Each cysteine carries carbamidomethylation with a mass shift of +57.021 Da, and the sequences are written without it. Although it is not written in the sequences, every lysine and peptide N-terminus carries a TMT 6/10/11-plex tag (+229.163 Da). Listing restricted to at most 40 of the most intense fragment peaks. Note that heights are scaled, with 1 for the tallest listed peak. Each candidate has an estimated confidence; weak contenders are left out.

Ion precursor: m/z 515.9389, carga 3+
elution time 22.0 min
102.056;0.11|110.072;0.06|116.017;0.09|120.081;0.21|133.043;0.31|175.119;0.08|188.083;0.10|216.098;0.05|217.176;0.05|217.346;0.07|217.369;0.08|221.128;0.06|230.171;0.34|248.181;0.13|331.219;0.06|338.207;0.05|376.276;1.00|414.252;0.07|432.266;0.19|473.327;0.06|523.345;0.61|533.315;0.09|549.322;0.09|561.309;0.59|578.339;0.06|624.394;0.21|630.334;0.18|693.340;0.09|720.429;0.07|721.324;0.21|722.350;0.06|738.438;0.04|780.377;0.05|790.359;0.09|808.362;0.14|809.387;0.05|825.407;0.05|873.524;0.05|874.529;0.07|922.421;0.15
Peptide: TTECSNTFK (99%)
Modified residues: only the fixed ones
Chemical formula: C60[13C]8H110N14[15N]2O22S
Monoisotopic mass: 1544.7910 Da
Intensity explained: 68%
Cleavages seen: 7 of 8
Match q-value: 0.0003
Protein match: WD40 repeat-containing protein SMU1 (Smu1, Q99M63)
Protein's organism: Rattus norvegicus
Measured neutral mass: 1544.795 Da
Order taken from the database: C4-S5
Peak labels: imm(E) = 102.06, imm(F) = 120.08, imm(C(cam)) = 133.04, internal-NT = 216.10, tag ion = 230.17, b1 = 331.22, y1 = 376.28, b2-H2O = 414.25, b2 = 432.27, y2 = 523.35, a3 = 533.32, b3 = 561.31, y3 = 624.39, y4-H2O = 720.43, y4 = 738.44, b5-H2O = 790.36, b6 = 922.42

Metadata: In terms of species, the sample is from Rattus norvegicus. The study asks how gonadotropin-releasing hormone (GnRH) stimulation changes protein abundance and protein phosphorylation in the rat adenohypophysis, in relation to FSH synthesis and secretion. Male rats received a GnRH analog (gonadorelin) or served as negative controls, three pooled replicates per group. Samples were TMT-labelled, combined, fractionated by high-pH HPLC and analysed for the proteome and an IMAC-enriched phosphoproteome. Conditions of this sample: material: adenohypophysis; multiplexed conditions: negative control and GnRH (gonadorelin) treated. The peptides come from proteins digested with trypsin. Acquisition details: instrument Q Exactive HF, fragmentation HCD.